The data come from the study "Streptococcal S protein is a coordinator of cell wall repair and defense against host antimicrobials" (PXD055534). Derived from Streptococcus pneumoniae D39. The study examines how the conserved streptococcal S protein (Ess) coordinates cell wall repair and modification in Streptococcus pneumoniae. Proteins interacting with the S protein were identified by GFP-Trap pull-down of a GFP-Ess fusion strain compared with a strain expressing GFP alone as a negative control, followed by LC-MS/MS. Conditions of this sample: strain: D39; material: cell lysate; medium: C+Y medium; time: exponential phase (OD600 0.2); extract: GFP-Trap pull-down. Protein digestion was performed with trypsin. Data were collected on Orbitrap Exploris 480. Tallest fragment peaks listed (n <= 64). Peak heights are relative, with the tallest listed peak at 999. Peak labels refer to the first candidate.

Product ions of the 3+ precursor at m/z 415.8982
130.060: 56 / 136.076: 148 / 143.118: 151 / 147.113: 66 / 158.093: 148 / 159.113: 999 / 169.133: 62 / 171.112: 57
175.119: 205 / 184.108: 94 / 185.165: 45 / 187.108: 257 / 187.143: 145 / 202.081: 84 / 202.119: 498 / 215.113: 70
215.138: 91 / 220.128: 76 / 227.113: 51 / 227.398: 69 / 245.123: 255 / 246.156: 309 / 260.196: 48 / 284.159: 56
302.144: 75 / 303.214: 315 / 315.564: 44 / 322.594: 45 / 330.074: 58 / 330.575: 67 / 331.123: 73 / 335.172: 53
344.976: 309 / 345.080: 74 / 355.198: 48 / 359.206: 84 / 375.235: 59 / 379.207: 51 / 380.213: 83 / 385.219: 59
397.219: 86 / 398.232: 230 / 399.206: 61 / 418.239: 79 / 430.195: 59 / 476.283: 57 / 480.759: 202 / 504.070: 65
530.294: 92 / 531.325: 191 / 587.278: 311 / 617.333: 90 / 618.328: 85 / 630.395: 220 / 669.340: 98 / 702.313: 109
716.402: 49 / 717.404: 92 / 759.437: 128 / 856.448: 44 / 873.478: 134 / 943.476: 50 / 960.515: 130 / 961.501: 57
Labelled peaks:
* 175.119 = y1 +R
* 303.214 = y2 +K
* 418.239 = y3 +D
* 531.325 = y4 +I
* 630.395 = y5 +V
* 759.437 = y6 +E
* 873.478 = y7 +N
* 960.515 = y8 +S
* 480.759 = y8 2+
* 530.294 = y9 2+ +V
* 187.108 = b2 +SV
* 943.476 = b9
* 158.093 = y1-NH3
* 856.448 = y7-NH3
* 355.198 = b4-H2O
* 159.113 = a2
* 331.123 = int SNE
* 430.195 = int VSNE
Proposed peptide: SVVSNEVIDKR
Est. probability: 99%
Modifications: none; Calculated monoisotopic mass: 1244.6725 Da; Precursor mass error: +0.2 ppm; Intensity explained: 41%; Cleavages seen: 9 of 10; Source protein: YlxR domain-containing protein (SPD_0480, A0A0H2ZNG1); Order not shown by the fragments: S1-V2